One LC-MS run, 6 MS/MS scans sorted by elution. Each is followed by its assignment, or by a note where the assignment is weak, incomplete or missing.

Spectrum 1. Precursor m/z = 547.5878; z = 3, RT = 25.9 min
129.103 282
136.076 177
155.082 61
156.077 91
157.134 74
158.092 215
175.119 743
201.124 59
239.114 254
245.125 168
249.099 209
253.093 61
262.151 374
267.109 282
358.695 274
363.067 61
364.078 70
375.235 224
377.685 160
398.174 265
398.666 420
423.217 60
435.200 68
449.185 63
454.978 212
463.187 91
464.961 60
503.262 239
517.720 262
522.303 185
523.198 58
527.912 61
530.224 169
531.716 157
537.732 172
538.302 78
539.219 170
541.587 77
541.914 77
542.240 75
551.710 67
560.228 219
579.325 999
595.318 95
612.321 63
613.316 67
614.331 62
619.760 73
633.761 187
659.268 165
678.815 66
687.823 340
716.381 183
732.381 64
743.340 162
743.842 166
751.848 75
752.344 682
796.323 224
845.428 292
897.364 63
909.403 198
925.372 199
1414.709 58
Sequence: HEERQ(deam)DEHGFISR (prob. 0.90)
Labelled peaks: y1-NH3 (158.092), y1 (175.119), internal IS (201.124), a2 (239.114), y2-NH3 (245.125), b2-H2O (249.099), y2 (262.151), b2 (267.109), y6++ (358.695), y3 (375.235), b6++ (398.666), y7++ (423.217), b7++ (463.187), y4 (522.303), b8-NH3++ (523.198), internal ERQ(deam)D (530.224), b8++ (531.716), precursor-H2O+++ (541.587), precursor-NH3+++ (541.914), b9-NH3++ (551.710), b9++ (560.228), y5 (579.325), b10++ (633.761), y11-H2O++ (678.815), y11++ (687.823), y6 (716.381), y12-H2O++ (743.340), y12-H2O++ iso1 (743.842), y12++ (752.344), b6 (796.323), y7 (845.428), b7 (925.372)

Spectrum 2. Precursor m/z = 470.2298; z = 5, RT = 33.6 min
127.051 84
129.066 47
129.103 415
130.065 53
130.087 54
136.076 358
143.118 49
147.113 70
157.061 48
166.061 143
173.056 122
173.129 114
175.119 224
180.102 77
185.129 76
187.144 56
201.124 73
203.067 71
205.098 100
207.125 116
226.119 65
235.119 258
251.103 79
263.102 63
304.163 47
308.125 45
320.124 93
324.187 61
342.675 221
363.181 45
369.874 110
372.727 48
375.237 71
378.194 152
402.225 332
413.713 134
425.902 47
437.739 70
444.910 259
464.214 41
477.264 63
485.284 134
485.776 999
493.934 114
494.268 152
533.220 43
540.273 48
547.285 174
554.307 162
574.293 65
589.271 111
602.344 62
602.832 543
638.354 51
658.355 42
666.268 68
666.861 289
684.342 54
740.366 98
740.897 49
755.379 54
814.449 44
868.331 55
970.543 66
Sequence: GDYKDSSDFGAPHPQ(deam)VQSVRR (prob. 0.80); alternatively GDYKDSSDFGAPHPQVQ(deam)SVRR (prob. 0.15)
Localization is not certain.
Labelled peaks for the leading candidate: internal GA (129.066), imm Y (136.076), b2 (173.056), y1 (175.119), internal DS (203.067), internal FG (205.098), internal PH-CO (207.125), internal GAP (226.119), internal PH (235.119), internal DF (263.102), a3 (308.125), internal DFG (320.124), y8+++ (324.187), internal GAPH (363.181), y9+++ (369.874), y6++ (372.727), y10+++ (402.225), y11+++ (425.902), y12+++ (444.910), b4 (464.214), y8-NH3++ (477.264), y8++ (485.776), y13+++ (493.934), y13+++ iso1 (494.268), y9++ (554.307), y10++ (602.832), y11++ (638.354), y12-NH3++ (658.355), b6 (666.268), y12++ (666.861), b8 (868.331), y8 (970.543)

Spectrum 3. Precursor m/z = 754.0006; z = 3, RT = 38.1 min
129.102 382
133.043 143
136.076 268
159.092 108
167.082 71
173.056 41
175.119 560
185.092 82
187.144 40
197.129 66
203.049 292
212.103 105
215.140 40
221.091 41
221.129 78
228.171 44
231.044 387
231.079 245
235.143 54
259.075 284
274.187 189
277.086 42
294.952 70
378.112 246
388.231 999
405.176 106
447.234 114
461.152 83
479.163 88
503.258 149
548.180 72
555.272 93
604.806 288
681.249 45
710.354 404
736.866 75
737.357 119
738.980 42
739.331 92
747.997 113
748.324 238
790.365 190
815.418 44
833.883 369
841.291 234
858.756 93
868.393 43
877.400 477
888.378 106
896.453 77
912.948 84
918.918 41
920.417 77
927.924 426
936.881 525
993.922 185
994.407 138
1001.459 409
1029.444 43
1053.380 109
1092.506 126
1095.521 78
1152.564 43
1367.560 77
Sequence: M(ox)E(-h2o)FTSSC(cam)PNVSERSFDNVR (prob. 0.90)
Labelled peaks: imm C(cam) (133.043), y1 (175.119), internal PN (212.103), a2 (231.079), b2 (259.075), y2 (274.187), y3 (388.231), y7++ (447.234), y4 (503.258), y9++ (555.272), y10++ (604.806), b6 (681.249), y12++ (710.354), y6 (737.357), precursor-H2O+++ (747.997), precursor-NH3+++ (748.324), y13++ (790.365), y14++ (833.883), b7 (841.291), y15-H2O++ (868.393), y15++ (877.400), y16-H2O++ (918.918), y16++ (927.924), b16++ (936.881), y17++ (1001.459), y9-NH3 (1092.506)

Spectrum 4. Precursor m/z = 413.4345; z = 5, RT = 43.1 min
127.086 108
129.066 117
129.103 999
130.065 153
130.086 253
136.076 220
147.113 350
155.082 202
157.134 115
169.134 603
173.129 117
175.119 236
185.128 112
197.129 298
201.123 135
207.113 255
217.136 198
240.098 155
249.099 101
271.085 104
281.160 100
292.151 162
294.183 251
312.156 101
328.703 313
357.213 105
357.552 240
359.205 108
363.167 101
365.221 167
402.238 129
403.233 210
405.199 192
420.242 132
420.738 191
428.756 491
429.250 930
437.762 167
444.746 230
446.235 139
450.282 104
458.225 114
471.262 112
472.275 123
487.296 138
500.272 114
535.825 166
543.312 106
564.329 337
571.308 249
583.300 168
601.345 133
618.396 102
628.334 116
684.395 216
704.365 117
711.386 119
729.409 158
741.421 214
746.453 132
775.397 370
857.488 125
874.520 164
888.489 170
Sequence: IAKEEIFGPVQQIMK(cam)FK (prob. 0.20); alternatively IAKEEIFGPVQQIM(cam)KFK (prob. 0.05); alternatively anything else (prob. 0.75)
Localization is not certain.
Labelled peaks for the leading candidate: y1-H2O (129.103), y1-NH3 (130.086), y1 (147.113), a2 (157.134), b2 (185.128), y2 (294.183), b8++ (444.746), a5 (543.312), b5 (571.308), b6 (684.395), b8 (888.489)

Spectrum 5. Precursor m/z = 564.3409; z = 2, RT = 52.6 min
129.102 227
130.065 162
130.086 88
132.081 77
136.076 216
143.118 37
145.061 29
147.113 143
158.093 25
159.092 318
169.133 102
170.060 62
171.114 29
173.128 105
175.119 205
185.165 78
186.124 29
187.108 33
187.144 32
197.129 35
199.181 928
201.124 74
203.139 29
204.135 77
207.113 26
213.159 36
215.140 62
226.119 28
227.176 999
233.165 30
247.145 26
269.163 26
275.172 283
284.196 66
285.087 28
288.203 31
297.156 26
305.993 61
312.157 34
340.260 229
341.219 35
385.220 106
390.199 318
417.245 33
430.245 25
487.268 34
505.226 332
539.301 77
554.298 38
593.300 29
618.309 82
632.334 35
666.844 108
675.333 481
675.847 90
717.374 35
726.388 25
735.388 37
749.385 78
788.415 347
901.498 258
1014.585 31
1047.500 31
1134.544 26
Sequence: ILLLGLDN(deam)AGK (prob. 0.98)
Labelled peaks: y1-H2O (129.102), y1-NH3 (130.086), internal LG-CO (143.118), y1 (147.113), internal LG (171.114), y2-H2O (186.124), y2-NH3 (187.108), a2 (199.181), y2 (204.135), b2 (227.176), y3 (275.172), internal LLG (284.196), b3 (340.260), y4 (390.199), y5 (505.226), y6 (618.309), y7 (675.333), y8 (788.415), y9 (901.498), y10 (1014.585)

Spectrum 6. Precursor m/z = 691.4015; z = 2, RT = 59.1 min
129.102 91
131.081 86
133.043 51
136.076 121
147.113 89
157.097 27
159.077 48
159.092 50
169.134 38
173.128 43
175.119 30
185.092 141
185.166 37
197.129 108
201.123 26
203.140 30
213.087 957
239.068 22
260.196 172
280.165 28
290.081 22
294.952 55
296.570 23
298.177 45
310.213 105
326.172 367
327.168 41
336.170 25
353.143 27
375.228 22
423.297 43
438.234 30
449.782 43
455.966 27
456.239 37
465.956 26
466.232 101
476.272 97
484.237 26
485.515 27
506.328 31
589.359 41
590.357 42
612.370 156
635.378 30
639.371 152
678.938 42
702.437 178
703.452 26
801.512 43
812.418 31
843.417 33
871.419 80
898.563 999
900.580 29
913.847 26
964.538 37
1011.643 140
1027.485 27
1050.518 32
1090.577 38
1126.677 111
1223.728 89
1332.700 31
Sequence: GTPDLPVLLTDLK (prob. 0.99)
Labelled peaks: y1-H2O (129.102), a2 (131.081), y1 (147.113), b2 (159.077), internal PV-CO (169.134), internal PD-CO (185.092), internal PV (197.129), internal PD (213.087), y2 (260.196), internal LPV (310.213), internal PDL (326.172), b4-H2O (353.143), y3 (375.228), internal LPVL (423.297), y8++ (449.782), b5-H2O (466.232), y4 (476.272), b5 (484.237), y9++ (506.328), y5 (589.359), y11++ (612.370), internal PDLPVL (635.378), internal PVLLTD (639.371), y6 (702.437), y7 (801.512), y8 (898.563), y9 (1011.643), y10 (1126.677), y11 (1223.728)

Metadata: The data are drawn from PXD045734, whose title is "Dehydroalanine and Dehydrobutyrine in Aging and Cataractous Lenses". Source species: Homo sapiens. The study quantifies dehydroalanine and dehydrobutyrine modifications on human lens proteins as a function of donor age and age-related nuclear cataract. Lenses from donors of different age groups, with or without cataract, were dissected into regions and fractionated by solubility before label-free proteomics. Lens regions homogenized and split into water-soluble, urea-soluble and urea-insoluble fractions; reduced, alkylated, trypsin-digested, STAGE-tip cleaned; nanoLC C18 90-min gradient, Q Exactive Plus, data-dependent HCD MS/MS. Conditions of this sample: material: lens fiber cells; extract: urea-insoluble fraction; lens region: outer nucleus. For digestion, trypsin was used. Fragmentation by HCD.